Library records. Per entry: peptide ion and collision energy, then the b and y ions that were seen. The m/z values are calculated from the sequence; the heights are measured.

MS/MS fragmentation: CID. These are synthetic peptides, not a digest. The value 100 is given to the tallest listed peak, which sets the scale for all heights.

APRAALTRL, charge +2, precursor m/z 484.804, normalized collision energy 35
[325.198,10.0] <b3>
[389.251,20.0] <y3>
[400.759,40.0] <y7++>
[419.256,100.0] <b8++>
[449.285,20.0] <y8++>
[467.272,40.0] <b5>
[502.335,10.0] <y4>
[573.372,30.0] <y5>
[580.357,50.0] <b6>
[644.409,70.0] <y6>
[681.404,30.0] <b7>

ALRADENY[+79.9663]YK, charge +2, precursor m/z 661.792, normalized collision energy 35
[310.176,22.0] <y2>
[341.230,19.0] <b3>
[412.267,8.0] <b4>
[456.163,2.0] <y6++>
[507.208,23.0] <b8++>
[527.294,100.0] <b5>
[553.206,16.0] <y3>
[569.732,27.0] <y8++>
[588.740,1.0] <b9++>
[626.274,5.0] <y9++>
[656.336,7.0] <b6>
[667.249,6.0] <y4>
[770.379,26.0] <b7>
[796.291,13.0] <y5>
[911.318,12.0] <y6>
[982.355,24.0] <y7>
[1013.409,60.0] <b8>
[1138.456,2.0] <y8>
[1176.472,45.0] <b9>

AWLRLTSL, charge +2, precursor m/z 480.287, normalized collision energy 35
[219.134,50.0] <y2>
[258.124,55.0] <b2>
[320.182,7.0] <y3>
[320.700,2.0] <b5++>
[371.208,12.0] <b3>
[414.740,29.0] <b7++>
[433.266,6.0] <y4>
[444.769,11.0] <y7++>
[527.309,12.0] <b4>
[589.367,27.0] <y5>
[640.393,16.0] <b5>
[702.451,100.0] <y6>
[741.441,82.0] <b6>
[828.473,26.0] <b7>

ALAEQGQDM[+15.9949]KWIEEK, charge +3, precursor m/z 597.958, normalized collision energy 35
[185.128,2.0] <b2>
[490.250,2.0] <y7++>
[513.267,1.0] <b5>
[640.303,5.0] <y10++>
[704.361,9.0] <y5>
[758.859,1.0] <b13++>
[768.854,8.0] <y12++>
[804.372,100.0] <y13++>

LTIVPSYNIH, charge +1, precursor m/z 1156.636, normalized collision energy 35
[383.204,3.0] <y3>
[546.267,5.0] <y4>
[633.299,2.0] <y5>
[730.352,100.0] <y6>
[774.440,2.0] <b7>
[829.420,18.0] <y7>
[888.483,7.0] <b8>
[942.504,8.0] <y8>
[1001.567,23.0] <b9>
[1043.552,1.0] <y9>

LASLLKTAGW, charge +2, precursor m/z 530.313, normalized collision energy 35
[185.128,23.1] <b2>
[205.097,15.4] <y1>
[262.119,17.3] <y2>
[272.160,11.5] <b3>
[333.156,1.9] <y3>
[385.245,15.4] <b4>
[428.269,1.9] <b9++>
[434.203,9.6] <y4>
[438.253,19.2] <y8++>
[473.771,1.9] <y9++>
[498.329,32.7] <b5>
[562.298,65.4] <y5>
[626.424,5.8] <b6>
[675.382,73.1] <y6>
[727.471,5.8] <b7>
[788.466,13.5] <y7>
[798.508,26.9] <b8>
[855.530,26.9] <b9>
[875.499,100.0] <y8>
[946.536,5.8] <y9>

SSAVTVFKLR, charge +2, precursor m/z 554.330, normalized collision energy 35
[175.119,5.0] <y1>
[246.108,13.0] <b3>
[288.203,8.0] <y2>
[331.721,4.0] <y5++>
[345.177,9.0] <b4>
[382.245,7.0] <y6++>
[410.732,1.0] <b8++>
[416.298,9.0] <y3>
[431.779,28.0] <y7++>
[446.225,9.0] <b5>
[467.274,22.0] <b9++>
[510.814,11.0] <y9++>
[545.293,100.0] <b6>
[563.366,29.0] <y4>
[662.435,25.0] <y5>
[692.361,2.0] <b7>
[763.482,74.0] <y6>
[820.456,2.0] <b8>
[862.551,16.0] <y7>
[933.540,10.0] <b9>

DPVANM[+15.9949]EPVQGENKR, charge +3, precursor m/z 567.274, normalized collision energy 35
[213.087,4.0] <b2>
[302.164,1.0] <y5++>
[312.155,16.0] <b3>
[366.193,2.0] <y6++>
[383.193,11.0] <b4>
[464.254,14.0] <y8++>
[497.235,26.0] <b5>
[528.775,42.0] <y9++>
[546.299,23.0] <y4>
[602.293,14.0] <y10++>
[603.321,8.0] <y5>
[644.271,2.0] <b6>
[659.314,41.0] <y11++>
[694.833,100.0] <y12++>
[731.379,5.0] <y6>
[744.367,31.0] <y13++>
[773.313,4.0] <b7>
[927.501,3.0] <y8>

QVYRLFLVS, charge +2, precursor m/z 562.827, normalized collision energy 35
[205.118,9.0] <y2>
[228.134,2.0] <b2>
[318.202,4.0] <y3>
[404.229,1.0] <b6++>
[460.771,30.0] <b7++>
[465.271,3.0] <y4>
[510.305,100.0] <b8++>
[547.299,4.0] <b4>
[660.383,4.0] <b5>
[807.451,11.0] <b6>
[897.519,8.0] <y7>
[920.535,33.0] <b7>
[1019.604,1.0] <b8>